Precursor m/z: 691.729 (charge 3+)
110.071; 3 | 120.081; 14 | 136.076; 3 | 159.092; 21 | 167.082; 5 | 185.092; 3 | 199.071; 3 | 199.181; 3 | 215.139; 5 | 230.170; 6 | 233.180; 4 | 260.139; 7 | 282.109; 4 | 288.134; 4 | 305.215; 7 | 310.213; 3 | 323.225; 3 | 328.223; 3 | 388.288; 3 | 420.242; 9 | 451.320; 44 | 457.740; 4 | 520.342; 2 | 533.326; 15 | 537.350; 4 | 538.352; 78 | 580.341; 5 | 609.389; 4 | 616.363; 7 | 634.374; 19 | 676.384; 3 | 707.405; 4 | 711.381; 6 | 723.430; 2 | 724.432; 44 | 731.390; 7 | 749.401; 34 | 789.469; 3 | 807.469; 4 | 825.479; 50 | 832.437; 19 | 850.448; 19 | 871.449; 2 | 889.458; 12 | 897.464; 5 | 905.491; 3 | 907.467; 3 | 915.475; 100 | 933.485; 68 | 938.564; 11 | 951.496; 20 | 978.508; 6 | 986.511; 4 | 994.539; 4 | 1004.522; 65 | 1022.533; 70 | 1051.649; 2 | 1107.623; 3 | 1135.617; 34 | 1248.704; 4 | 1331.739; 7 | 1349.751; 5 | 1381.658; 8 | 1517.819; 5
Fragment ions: 451.320 -> y1, 538.352 -> y2, 724.432 -> y3, 825.479 -> y4, 938.564 -> y5, 1051.649 -> y6, 420.242 -> b1, 533.326 -> b2, 634.374 -> b3, 749.401 -> b4, 850.448 -> b5, 951.496 -> b6, 1022.533 -> b7, 1135.617 -> b8, 1248.704 -> b9, 1349.751 -> b10, 520.342 -> y2-H2O, 707.405 -> y3-NH3, 807.469 -> y4-H2O, 616.363 -> b3-H2O, 731.390 -> b4-H2O, 832.437 -> b5-H2O, 933.485 -> b6-H2O, 1004.522 -> b7-H2O, 1331.739 -> b10-H2O, 1517.819 -> b11-H2O, 994.539 -> a7, 1107.623 -> a8, 215.139 -> internal IT, 260.139 -> internal TW-CO, 288.134 -> internal TW, 310.213 -> internal LIT-H2O, 328.223 -> internal LIT, 159.092 -> immonium W, 305.215 -> intact tag
First choice: (tmtpro)-DITDTTALITWSK(tmtpro), probability 99%
Molecular formula: C81[13C]14H155N17[15N]4O29
Backbone bonds with an ion: 12 of 12
Order not shown by the fragments: none

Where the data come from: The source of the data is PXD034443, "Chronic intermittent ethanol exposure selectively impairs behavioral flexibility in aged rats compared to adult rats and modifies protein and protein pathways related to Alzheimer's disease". The sample derives from Rattus norvegicus. enzyme=trypsin. Recorded on Q Exactive HF.